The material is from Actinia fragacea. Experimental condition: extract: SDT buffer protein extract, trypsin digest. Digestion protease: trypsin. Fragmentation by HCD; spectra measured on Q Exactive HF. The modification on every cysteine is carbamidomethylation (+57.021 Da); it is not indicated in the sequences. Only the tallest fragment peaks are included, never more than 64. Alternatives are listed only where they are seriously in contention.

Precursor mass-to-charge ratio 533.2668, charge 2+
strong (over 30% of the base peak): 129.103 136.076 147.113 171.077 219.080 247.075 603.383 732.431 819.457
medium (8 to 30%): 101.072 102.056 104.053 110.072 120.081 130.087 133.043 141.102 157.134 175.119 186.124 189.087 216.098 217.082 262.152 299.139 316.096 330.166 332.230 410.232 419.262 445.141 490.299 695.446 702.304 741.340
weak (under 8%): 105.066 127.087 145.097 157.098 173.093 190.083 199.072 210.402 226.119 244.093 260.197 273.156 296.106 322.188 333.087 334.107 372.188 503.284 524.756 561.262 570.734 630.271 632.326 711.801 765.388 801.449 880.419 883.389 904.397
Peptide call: DMSELASGKK [very strong]
Modified residues: none; Calculated monoisotopic mass: 1064.5172 Da; Protein: 3-hydroxyisobutyrate dehydrogenase (LOC116288581, A0A6P8H7F7); Position in protein: 135-144
Identified fragments: a2 (219.08); y8 (819.46); y1-H2O (129.10); y1 (147.11); y6 (603.38); b2 (247.08); y7 (732.43); y5 (490.30); y1-NH3 (130.09); y4 (419.26); internal SE (217.08); imm E (102.06); internal GK (186.12); imm M (104.05); b3-H2O (316.10); internal ASG (216.10); internal SEL (330.17); y3 (332.23); y8(2+) (410.23); internal SE-CO (189.09); b4-H2O (445.14); internal SE-H2O (199.07); b3 (334.11); y8-H2O (801.45); internal SGK (273.16); precursor-NH3(2+) (524.76)